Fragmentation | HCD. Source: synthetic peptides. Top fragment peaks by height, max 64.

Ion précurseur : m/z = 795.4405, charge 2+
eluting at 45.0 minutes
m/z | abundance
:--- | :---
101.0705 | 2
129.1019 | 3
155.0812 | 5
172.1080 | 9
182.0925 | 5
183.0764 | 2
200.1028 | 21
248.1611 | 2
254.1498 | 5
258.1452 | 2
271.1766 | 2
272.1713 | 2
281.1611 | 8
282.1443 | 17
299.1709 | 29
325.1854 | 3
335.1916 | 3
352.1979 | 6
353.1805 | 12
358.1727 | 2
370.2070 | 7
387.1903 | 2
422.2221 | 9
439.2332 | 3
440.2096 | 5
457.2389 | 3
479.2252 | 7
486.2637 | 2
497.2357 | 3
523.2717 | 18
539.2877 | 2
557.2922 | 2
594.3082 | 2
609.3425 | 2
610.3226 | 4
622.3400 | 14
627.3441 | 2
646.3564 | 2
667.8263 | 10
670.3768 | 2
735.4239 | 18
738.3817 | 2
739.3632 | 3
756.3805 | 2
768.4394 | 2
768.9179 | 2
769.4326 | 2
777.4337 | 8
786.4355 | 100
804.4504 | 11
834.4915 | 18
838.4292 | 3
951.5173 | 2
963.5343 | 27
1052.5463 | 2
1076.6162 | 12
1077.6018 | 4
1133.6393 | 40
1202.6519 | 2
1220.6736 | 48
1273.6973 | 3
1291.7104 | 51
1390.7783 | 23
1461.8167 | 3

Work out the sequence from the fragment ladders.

From precursor m/z 795.4405 and charge 2+, the neutral mass comes to 1588.866 Da.

y ladder from the C-terminus, baseline water + proton = 19.018:
y2 248.1611: +229.1433 = tentatively K + T, order unknown
y3 335.1916: +87.0305 = S
y4 422.2221: +87.0305 = S
y5 523.2717: +101.0496 = T
y6 622.3400: +99.0683 = V
y7 735.4239: +113.0839 = L/I
y8 834.4915: +99.0676 = V
y9 963.5343: +129.0428 = E
y10 1076.6162: +113.0819 = L/I
y11 1133.6393: +57.0231 = G
y12 1220.6736: +87.0343 = S
y13 1291.7104: +71.0368 = A
y14 1390.7783: +99.0679 = V
y15 1461.8167: +71.0384 = A
The last y ion falls 128.06 short of MH+, which corresponds to Q

b ladder, read from the N-terminal end, beginning with a proton (1.007):
b2 200.1028: +199.0955 = tentatively A + Q, order unknown
b3 299.1709: +99.0681 = V
b4 370.2070: +71.0361 = A
b5 457.2389: +87.0319 = S
b7 627.3441: +170.1052 = tentatively A + V, or G + L/I, order unknown
b8 756.3805: +129.0364 = E

From these steps alone: QAVASGLEVLVTSS(229.1433 Da). L stands for leucine or isoleucine, which have the same mass.

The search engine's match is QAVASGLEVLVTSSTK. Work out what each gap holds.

- TK: calculated 229.143, observed 229.1433
Total: 1588.867 Da calculated, 1588.866 Da from the precursor.

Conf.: 0.99
Fragment matches: 248.1611 -> y2; 335.1916 -> y3; 422.2221 -> y4; 523.2717 -> y5; 622.3400 -> y6; 735.4239 -> y7; 834.4915 -> y8; 963.5343 -> y9; 1076.6162 -> y10; 1133.6393 -> y11; 1220.6736 -> y12; 1291.7104 -> y13; 646.3564 -> y13^2; 1390.7783 -> y14; 1461.8167 -> y15; 200.1028 -> b2; 299.1709 -> b3; 370.2070 -> b4; 457.2389 -> b5; 627.3441 -> b7; 756.3805 -> b8; 129.1019 -> y1-H2O; 1202.6519 -> y12-H2O; 1273.6973 -> y13-H2O; 182.0925 -> b2-H2O; 183.0764 -> b2-NH3; 281.1611 -> b3-H2O; 282.1443 -> b3-NH3; 352.1979 -> b4-H2O; 353.1805 -> b4-NH3; 439.2332 -> b5-H2O; 440.2096 -> b5-NH3; 497.2357 -> b6-NH3; 610.3226 -> b7-NH3; 738.3817 -> b8-H2O; 739.3632 -> b8-NH3; 838.4292 -> b9-NH3; 951.5173 -> b10-NH3; 101.0705 -> a1; 172.1080 -> a2; 271.1766 -> a3; 786.4355 -> p-H2O^2; 258.1452 -> internal-VAS